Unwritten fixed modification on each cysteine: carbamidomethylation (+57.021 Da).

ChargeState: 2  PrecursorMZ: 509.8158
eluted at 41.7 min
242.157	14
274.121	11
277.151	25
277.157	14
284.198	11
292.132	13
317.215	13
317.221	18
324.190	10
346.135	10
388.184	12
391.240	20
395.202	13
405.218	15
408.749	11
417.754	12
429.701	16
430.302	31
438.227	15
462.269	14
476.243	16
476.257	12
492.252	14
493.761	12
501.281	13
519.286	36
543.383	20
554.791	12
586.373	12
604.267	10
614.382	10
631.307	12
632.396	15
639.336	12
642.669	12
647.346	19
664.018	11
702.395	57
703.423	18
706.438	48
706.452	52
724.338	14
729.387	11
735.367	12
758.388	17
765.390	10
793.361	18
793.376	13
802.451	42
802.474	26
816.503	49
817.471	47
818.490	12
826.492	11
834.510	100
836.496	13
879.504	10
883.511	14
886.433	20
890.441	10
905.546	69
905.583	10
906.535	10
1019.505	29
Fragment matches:
834.510	y(7)
905.546	y(8)
706.452	y(6)
817.471	y(7)-NH3
430.302	y(4)
543.383	y(5)
317.221	y(3)
476.257	b(4)
417.754	y(7) 2+
284.198	LLG internal
ID: LAQYILLGK (confidence 0.99)
Modifications: none
Calculated monoisotopic mass: 1017.6223 Da
Share of listed intensity explained: 29%
Backbone bonds with an ion: 6 of 8
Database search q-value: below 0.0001
Protein: Alpha-glucan family phosphorylase (glgP, A0A3M7TI76)
Position in protein: 155-163
Species: Chryseobacterium nematophagum
Measured neutral mass: 1017.617 Da
Order taken from the database: L7-K9

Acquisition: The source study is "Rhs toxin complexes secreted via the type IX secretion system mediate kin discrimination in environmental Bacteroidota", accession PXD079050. Organism of origin: Chryseobacterium nematophagum. The sample: material: culture supernatant (secreted proteins); genotype: wild type; time: overnight culture; extract: TCA precipitation. Proteolysis was carried out with trypsin. Recorded on timsTOF HT.